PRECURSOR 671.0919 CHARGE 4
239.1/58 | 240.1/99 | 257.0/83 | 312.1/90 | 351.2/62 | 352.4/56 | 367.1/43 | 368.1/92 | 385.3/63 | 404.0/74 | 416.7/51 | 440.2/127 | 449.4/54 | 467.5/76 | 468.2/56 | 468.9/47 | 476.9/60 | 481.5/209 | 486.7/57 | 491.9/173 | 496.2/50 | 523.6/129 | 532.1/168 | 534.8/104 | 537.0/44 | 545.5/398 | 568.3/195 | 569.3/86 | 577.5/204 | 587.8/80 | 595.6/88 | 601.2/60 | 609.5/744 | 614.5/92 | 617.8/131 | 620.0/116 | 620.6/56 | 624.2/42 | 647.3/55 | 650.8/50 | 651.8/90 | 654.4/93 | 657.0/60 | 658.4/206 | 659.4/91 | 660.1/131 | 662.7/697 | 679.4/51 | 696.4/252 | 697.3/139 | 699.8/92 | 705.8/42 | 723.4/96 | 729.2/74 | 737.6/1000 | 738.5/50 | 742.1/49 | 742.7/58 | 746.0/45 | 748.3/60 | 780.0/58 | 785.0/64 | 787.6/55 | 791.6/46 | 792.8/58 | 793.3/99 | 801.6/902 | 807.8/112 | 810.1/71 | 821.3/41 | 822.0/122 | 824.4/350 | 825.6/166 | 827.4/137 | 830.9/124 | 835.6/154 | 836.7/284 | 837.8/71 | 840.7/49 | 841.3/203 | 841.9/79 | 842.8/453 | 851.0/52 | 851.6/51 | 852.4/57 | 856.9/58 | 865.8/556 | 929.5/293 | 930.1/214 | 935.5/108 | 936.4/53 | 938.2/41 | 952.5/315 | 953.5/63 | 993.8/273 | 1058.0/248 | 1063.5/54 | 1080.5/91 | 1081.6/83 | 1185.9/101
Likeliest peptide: (+304.21)-LREEEQQQQQQQQQQQHR, 99%
Modifications: a TMTpro tag on the N-terminus | Formula: C102[13C]7H178N38[15N]2O39 | Monoisotopic mass: 2680.3350 Da | Bond coverage: 12 of 17 | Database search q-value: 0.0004 | Species: Mus musculus
Labelled peaks:
  312.1 y2
  440.2 y3
  568.3 y4
  696.4 y5
  824.4 y6
  952.5 y7
  1080.5 y8
  481.5 b5(2+)
  545.5 b6(2+)
  609.5 b7(2+)
  737.6 b9(2+)
  801.6 b10(2+)
  865.8 b11(2+)
  929.5 b12(2+)
  993.8 b13(2+)
  1058.0 b14(2+)
  1185.9 b16(2+)
  836.7 b17(3+)
  679.4 y5-17
  935.5 y7-17
  569.3 y4 iso1
  697.3 y5 iso1
  936.4 y7-17 iso1
  953.5 y7 iso1

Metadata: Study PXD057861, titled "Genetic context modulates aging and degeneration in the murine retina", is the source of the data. Organism(s): Mus musculus. The sample: material: retina; mixed conditions: nine mouse strains at 4, 12 and 18 months, both sexes, plus pooled carrier channel. For digestion, trypsin was used. MS/MS on Orbitrap Eclipse, fragmentation by CID. Fragments were measured at unit resolution, so match them within 0.5 m/z.